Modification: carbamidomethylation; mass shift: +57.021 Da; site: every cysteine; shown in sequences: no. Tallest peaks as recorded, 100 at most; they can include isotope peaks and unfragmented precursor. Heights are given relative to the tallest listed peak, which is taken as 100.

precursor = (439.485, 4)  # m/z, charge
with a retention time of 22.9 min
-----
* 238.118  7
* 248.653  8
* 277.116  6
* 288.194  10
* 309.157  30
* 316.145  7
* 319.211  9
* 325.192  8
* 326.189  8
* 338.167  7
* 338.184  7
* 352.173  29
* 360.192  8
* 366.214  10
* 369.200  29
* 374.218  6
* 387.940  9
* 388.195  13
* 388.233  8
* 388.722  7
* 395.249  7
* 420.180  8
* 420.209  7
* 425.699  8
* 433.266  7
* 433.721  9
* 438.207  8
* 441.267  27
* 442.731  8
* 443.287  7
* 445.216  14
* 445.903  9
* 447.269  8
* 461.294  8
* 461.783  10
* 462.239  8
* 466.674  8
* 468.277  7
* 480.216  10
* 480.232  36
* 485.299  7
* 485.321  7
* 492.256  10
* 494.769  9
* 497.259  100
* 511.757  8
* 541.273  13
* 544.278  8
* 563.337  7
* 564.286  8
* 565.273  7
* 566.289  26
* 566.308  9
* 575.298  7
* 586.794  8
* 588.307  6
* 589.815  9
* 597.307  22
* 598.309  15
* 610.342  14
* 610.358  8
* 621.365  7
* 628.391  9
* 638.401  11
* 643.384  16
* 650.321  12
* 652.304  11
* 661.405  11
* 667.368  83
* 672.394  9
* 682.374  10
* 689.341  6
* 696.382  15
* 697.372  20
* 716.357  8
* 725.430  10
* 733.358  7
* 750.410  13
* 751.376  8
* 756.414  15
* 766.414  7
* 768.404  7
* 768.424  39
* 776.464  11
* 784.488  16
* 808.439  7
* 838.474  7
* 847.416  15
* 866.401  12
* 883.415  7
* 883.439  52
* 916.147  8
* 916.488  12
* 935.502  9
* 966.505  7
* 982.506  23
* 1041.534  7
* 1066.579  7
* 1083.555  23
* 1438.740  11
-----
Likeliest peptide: PNPIHLTVDTGLQHGR
Reliability: near certain, 99%
PTMs: none; Molecular formula: C76H123N25O23; Share of listed intensity explained: 34%; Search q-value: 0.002; Species: Mus musculus
Identified fragments: y3 = 369.200; y4 = 497.259; y5 = 610.342; y6 = 667.368; y7 = 768.404; y8 = 883.439; y9 = 982.506; y10 = 1083.555; b3 = 309.157; y3-NH3 = 352.173; y4-NH3 = 480.232; y11-H2O²⁺ = 589.815; int. PIHLTV = 661.405

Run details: The material is from Mus musculus. The sample: material: bone marrow myeloma cells; treatment: immunoprecipitation with anti-YBX1 antibody; extract: YBX1 immunoprecipitate, in-gel trypsin digest. The digest was prepared with trypsin. Recorded with CID fragmentation (instrument: Q Exactive HF).